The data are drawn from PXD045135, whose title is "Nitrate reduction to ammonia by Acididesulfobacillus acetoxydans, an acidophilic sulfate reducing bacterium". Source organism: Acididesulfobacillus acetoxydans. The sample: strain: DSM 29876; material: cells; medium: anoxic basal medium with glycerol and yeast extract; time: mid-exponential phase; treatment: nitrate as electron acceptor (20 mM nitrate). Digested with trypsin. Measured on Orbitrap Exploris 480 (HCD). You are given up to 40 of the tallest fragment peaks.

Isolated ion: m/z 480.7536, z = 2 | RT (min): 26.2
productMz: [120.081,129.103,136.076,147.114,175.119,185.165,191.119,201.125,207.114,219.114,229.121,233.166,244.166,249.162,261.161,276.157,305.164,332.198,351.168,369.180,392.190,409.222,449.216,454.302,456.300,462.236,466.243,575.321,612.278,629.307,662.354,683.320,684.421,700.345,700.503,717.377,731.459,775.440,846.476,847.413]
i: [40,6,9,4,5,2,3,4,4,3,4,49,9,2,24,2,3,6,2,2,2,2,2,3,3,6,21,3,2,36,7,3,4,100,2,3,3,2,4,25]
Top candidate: LFAYGSFR
Estimated confidence: 99%
Mods: none
Elemental formula: C47H65N11O11
Bonds covered: 6 of 7
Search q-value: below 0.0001
Protein: HD/PDEase domain protein (DEACI_1804, A0A8S0WXT8)
Protein positions: 136-143
Organism: Acididesulfobacillus acetoxydans
Fragment matches: Imm-F 120.081; Imm-Y 136.076; y1 175.119; internal FA-CO 191.119; internal FA 219.114; a2 233.166; b2 261.161; y2-NH3 305.164; b3 332.198; y3 409.222; y4-NH3 449.216; y4 466.243; y5-NH3 612.278; y5 629.307; y6-NH3 683.320; y6 700.345; y7 847.413
Further peaks fit a co-eluting peptide: EGLSLWEK (2+, m/z 481.26): y1 147.114; y2 276.157; y3 462.236; y4 575.321; y5 662.354; y6 775.440